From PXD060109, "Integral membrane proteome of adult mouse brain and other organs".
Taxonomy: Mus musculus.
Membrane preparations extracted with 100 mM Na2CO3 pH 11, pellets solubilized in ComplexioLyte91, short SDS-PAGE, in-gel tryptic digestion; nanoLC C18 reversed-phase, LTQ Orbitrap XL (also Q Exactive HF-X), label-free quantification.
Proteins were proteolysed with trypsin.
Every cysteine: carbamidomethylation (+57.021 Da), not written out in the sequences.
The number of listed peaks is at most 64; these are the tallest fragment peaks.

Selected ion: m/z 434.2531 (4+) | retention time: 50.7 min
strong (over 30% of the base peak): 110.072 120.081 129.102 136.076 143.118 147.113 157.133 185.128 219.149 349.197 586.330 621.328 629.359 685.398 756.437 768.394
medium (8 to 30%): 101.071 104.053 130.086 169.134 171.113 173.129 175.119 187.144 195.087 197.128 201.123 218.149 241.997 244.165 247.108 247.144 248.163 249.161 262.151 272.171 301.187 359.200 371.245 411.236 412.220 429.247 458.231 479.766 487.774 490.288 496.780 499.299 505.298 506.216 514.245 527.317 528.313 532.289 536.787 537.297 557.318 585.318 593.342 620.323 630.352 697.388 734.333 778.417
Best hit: TLHQSKPVTITVQGPK
Conf.: strong
Molecular formula: C77H132N22O23
Calculated monoisotopic mass: 1732.9836 Da
Precursor error: -0.2 ppm
Matched intensity: 24%
Bond coverage: 7 of 15
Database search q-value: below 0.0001
Precursor neutral mass: 1732.983 Da
Fragment assignments: 101.071 is immonium Q, 110.072 is immonium H, 129.102 is y1-H2O+, 130.086 is y1-NH3+, 147.113 is y1+, 187.144 is a2+, 197.128 is b2-H2O+, 244.165 is y2+, 301.187 is y3+, 411.236 is y4-H2O+, 412.220 is y4-NH3+, 429.247 is y4+, 487.774 is b9-H2O++, 496.780 is b9++, 528.313 is y5+, 629.359 is y6+